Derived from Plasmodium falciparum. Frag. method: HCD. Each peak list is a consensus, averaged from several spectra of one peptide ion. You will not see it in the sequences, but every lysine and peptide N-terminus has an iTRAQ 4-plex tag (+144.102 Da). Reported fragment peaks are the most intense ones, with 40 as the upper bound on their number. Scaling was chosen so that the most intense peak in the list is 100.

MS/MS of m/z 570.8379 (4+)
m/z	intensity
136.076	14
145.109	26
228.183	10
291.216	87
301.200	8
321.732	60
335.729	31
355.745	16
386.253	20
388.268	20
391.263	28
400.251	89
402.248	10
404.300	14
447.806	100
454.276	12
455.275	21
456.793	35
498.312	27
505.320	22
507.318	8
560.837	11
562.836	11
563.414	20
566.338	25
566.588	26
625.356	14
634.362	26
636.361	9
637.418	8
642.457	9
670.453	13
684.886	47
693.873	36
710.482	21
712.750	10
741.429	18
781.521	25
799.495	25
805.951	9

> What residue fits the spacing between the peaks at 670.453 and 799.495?
The observed gap, 129.042, agrees with the residue mass of glutamate (E), 129.043.

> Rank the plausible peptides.
KGPVELTEEDIAFKK (confidence 99%)

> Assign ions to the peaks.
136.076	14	?
145.109	26	cleaved tag
228.183	10	?
291.216	87	y1
301.200	8	?
321.732	60	?
335.729	31	b4++
355.745	16	y3++
386.253	20	?
388.268	20	?
391.263	28	y4++
400.251	89	b5++
402.248	10	?
404.300	14	?
447.806	100	y5++
454.276	12	?
455.275	21	?
456.793	35	b6++
498.312	27	b7-H2O++
505.320	22	y6++
507.318	8	b7++
560.837	11	y7-H2O++
562.836	11	b8-H2O++
563.414	20	y2
566.338	25	precursor-H2O++++
566.588	26	precursor-NH3++++
625.356	14	y8-H2O++
634.362	26	y8++
636.361	9	b9++
637.418	8	?
642.457	9	a4
670.453	13	b4
684.886	47	y9++
693.873	36	b10++
710.482	21	y3
712.750	10	?
741.429	18	y10++
781.521	25	y4
799.495	25	b5
805.951	9	y11++

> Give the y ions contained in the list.
y1, y2, y3, y4, y5, y6, y8, y9, y10 and y11.

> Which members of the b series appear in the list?
b4, b5, b6, b7, b9 and b10.